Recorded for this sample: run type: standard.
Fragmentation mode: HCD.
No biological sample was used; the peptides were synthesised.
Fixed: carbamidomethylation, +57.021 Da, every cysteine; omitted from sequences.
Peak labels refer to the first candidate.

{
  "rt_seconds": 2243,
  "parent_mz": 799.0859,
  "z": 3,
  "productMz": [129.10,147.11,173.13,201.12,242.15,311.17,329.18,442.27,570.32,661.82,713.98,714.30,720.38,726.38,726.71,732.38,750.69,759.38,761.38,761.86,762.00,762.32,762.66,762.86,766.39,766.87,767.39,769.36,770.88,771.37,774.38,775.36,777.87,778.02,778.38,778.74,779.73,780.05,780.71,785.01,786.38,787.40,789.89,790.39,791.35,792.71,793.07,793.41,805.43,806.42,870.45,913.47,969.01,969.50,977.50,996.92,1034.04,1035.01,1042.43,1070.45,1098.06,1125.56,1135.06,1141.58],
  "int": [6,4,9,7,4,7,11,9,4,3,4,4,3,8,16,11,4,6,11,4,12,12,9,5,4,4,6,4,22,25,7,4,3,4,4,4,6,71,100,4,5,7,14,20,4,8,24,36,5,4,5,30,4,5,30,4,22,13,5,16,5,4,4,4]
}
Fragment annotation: {"y1-H2O": 129.10, "y1": 147.11, "a2": 173.13, "b2": 201.12, "b3-H2O": 311.17, "b3": 329.18, "b4": 442.27, "b5": 570.32, "y6": 726.38, "y18^3+": 732.38, "b7-NH3": 769.36, "b7": 786.38, "precursor-H2O^3+": 793.07, "precursor-NH3^3+": 793.41, "y13^2+": 805.43, "y15^2+": 913.47, "y16^2+": 977.50, "y17^2+": 1034.04, "y18^2+": 1098.06, "y19^2+": 1141.58}
Suggested sequence: LSQLQSENMLLRQQLDDVHK (fairly confident)
Mods: none
Molecular formula: C101H171N31O34S
Monoisotopic mass: 2394.2325 Da
Mass error: +1.4 ppm
Order not fixed by the main ion series: S6-E7, N8-Q14, L15-H19